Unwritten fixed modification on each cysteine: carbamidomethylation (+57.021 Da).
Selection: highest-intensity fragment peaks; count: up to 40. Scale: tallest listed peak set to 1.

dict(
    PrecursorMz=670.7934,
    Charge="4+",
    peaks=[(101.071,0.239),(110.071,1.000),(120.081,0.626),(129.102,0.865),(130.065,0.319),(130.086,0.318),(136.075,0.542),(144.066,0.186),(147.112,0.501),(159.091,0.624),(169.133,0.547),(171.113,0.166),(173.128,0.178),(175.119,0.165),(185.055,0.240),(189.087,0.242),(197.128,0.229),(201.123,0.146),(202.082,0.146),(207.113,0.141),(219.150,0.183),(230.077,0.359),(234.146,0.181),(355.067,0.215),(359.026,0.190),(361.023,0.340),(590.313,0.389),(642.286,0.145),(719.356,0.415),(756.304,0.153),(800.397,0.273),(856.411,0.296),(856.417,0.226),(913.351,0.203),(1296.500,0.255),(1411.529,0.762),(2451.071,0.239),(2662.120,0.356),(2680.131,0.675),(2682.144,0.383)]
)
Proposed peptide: DNPVSLETCIEDVWQHELENSK, carrying a calcium ion in place of two protons (+37.947 Da) at an undetermined site (confidence 0.40); else something unlisted (confidence 0.60)
Identified fragments: {"Imm-Q": 101.071, "Imm-H": 110.071, "y1-H2O": 129.102, "y1-NH3": 130.086, "y1": 147.112, "Imm-W": 159.091, "int(PV-CO)": 169.133, "int(SL-CO)": 173.128, "int(PV)": 197.128, "int(SL)": 201.123, "a2": 202.082, "b2": 230.077, "y2": 234.146, "y5": 590.313, "y6": 719.356, "b8": 856.411, "y7": 856.417, "b11": 1296.500, "b12": 1411.529, "y20": 2451.071, "precursor": 2680.131}

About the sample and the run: Enzyme: trypsin. For these measurements the instrument was Q Exactive. Multiply charged fragments may be listed at their singly charged m/z, since the data were charge-deconvoluted.